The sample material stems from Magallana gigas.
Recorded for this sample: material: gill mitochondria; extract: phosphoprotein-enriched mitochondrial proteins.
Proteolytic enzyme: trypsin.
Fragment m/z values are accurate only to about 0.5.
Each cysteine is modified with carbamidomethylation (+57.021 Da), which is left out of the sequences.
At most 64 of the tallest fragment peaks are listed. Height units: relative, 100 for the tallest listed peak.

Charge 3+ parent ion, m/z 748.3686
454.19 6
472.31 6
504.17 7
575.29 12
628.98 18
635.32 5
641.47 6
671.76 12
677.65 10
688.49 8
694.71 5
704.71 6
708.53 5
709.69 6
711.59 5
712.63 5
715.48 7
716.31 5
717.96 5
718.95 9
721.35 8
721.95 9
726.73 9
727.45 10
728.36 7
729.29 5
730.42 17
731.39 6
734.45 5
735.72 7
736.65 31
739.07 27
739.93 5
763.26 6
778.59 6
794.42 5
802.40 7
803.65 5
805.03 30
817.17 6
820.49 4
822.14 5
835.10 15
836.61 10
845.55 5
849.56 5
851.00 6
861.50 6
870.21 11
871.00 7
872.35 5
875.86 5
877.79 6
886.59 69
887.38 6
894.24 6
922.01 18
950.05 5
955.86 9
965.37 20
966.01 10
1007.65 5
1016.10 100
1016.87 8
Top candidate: IVTSAYN[+0.9840]GGKGNDYNLAIESR
Confidence: more likely than not, 65%
Alternative assignments: IVTSAYNGGKGN[+0.9840]DYNLAIESR - less likely, 20%
The site of the modification is ambiguous.
Assigned peaks for the first candidate:
- 504.17: y4
- 575.29: y5
- 688.49: y6
- 802.40: y7
- 718.95: y13(2+)
- 805.03: y15(2+)
- 886.59: y16(2+)
- 922.01: y17(2+)
- 1016.10: y19(2+)
- 677.65: y19(3+)
- 472.31: b5
- 635.32: b6
- 721.35: b14(2+)
- 835.10: b16(2+)
- 870.21: b17(2+)
- 965.37: y8 or y18(2+)